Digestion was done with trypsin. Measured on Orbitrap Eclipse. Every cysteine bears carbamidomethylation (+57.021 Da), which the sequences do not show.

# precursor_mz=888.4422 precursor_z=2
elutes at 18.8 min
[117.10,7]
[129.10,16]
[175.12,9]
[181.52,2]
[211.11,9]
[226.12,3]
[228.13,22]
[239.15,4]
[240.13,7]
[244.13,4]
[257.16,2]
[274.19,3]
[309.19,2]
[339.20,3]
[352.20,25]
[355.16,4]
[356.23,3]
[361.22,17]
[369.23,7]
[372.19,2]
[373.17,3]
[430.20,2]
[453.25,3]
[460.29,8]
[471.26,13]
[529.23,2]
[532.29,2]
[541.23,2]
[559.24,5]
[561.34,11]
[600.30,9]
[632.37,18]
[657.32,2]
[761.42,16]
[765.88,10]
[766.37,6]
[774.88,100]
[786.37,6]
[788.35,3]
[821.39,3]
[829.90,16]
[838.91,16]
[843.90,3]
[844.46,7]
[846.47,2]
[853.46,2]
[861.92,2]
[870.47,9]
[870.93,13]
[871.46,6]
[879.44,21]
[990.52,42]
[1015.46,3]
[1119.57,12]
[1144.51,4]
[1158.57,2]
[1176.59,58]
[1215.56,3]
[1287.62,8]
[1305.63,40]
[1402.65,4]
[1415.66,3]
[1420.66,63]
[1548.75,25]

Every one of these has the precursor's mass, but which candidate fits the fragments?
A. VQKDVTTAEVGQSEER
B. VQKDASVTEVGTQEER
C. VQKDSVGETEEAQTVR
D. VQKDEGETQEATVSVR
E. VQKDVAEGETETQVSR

Candidate D. b and y ions matched to peaks: 9 for A, 9 for B, 10 for C, 25 for D and 12 for E.

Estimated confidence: 99%
Fragment ions:
175.12 → y1
211.11 → b2-NH3
228.13 → b2
244.13 → int KD
257.16 → y2-NH3
274.19 → y2
339.20 → b3-NH3
355.16 → int KDE-H2O
356.23 → b3
361.22 → y3
372.19 → int QKD
373.17 → int KDE
430.20 → int KDEG
453.25 → b4-H2O
460.29 → y4
471.26 → b4
561.34 → y5
600.30 → b5
632.37 → y6
657.32 → b6
761.42 → y7
765.88 → y14-H2O^2+
766.37 → y14-NH3^2+
774.88 → y14^2+
786.37 → b7
829.90 → y15-H2O^2+
838.91 → y15^2+
871.46 → y8-H2O
879.44 → p-H2O^2+
990.52 → y9
1015.46 → b9
1119.57 → y10
1144.51 → b10
1158.57 → y11-H2O
1176.59 → y11
1215.56 → b11
1287.62 → y12-H2O
1305.63 → y12
1402.65 → y13-H2O
1415.66 → b13
1420.66 → y13
1548.75 → y14